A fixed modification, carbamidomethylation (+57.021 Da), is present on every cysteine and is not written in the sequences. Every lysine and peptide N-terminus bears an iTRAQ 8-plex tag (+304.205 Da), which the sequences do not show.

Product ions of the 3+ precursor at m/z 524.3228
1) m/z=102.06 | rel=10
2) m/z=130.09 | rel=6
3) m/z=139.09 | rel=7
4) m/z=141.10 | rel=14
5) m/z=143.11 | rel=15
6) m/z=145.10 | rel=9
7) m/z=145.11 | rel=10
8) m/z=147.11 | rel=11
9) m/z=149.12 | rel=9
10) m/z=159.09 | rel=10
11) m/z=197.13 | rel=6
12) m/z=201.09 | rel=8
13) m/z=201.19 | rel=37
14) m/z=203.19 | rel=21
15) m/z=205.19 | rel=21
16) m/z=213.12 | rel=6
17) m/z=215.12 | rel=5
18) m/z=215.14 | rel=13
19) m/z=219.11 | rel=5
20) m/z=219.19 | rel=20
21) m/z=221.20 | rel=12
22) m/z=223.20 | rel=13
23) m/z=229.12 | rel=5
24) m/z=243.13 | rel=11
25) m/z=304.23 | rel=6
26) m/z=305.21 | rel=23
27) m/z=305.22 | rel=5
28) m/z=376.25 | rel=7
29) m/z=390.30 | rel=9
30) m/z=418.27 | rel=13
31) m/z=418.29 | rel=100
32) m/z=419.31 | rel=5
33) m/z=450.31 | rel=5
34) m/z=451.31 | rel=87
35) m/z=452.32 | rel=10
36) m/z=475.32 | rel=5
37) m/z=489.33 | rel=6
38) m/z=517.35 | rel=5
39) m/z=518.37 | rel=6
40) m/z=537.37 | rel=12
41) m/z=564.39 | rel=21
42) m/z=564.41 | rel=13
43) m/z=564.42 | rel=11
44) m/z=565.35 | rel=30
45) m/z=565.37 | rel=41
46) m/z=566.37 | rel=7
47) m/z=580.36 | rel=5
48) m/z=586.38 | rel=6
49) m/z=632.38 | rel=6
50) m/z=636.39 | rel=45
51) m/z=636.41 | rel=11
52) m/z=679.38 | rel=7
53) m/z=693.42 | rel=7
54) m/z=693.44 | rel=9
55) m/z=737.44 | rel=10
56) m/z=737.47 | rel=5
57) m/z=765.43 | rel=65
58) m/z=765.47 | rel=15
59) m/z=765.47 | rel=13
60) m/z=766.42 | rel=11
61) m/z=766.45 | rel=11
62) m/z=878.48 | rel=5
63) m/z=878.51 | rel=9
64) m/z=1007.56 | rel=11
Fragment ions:
451.31 → y(1) +K
564.41 → y(2) +I
693.44 → y(3) +E
418.29 → b(1) +L
565.37 → b(2) +F
636.41 → b(3) +A
765.43 → b(4) +E
878.51 → b(5) +L
1007.56 → b(6) +E
390.30 → a(1)
537.37 → a(2)
737.44 → a(4)
305.21 → whole tag
Matches:
- LFAELEIK [confident, 99%]
Monoisotopic mass: 1569.9592 Da; Mass error: -8.0 ppm; Matched intensity: 41%; From protein: J domain-containing protein (DNAJC8, A0ABI7ZSV9); Protein's organism: Felis catus; Order not fixed by the main ion series: none

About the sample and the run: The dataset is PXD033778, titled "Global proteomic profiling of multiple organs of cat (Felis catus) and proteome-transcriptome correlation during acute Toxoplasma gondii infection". Species sampled: Felis catus. Conditions of this sample: time: 7 days post-infection. Peptides were generated by digestion with trypsin. Spectra from TripleTOF 5600.